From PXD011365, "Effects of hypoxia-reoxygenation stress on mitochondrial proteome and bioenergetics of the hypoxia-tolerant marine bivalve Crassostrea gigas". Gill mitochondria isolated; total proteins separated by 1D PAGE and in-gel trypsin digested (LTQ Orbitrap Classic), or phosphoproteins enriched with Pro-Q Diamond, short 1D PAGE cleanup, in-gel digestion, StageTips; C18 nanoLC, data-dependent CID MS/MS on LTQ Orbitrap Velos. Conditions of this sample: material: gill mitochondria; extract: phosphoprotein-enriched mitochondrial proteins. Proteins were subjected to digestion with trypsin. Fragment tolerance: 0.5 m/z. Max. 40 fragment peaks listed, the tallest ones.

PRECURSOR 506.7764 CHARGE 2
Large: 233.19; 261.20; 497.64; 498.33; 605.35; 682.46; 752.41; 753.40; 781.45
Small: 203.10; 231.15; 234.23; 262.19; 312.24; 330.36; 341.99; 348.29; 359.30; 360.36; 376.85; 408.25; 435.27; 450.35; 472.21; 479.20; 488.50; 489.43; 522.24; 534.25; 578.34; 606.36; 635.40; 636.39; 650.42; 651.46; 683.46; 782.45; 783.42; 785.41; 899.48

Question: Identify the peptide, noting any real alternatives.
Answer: IFFAVSNSK
Conf.: high, 99%
Runners-up: none

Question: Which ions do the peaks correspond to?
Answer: [(233.19, "a2"), (261.20, "b2"), (348.29, "y3"), (376.85, "y7^2+"), (408.25, "b3"), (435.27, "y4"), (450.35, "y8^2+"), (479.20, "b4"), (497.64, "parent-H2O^2+"), (534.25, "y5"), (578.34, "b5"), (605.35, "y6"), (606.36, "y6 M+1"), (752.41, "y7"), (753.40, "y7 M+1"), (899.48, "y8")]

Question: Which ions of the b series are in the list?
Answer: b2, b3, b4 and b5.

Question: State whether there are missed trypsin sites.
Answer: None present.

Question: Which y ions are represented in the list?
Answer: y3, y4, y5, y6, y7 and y8.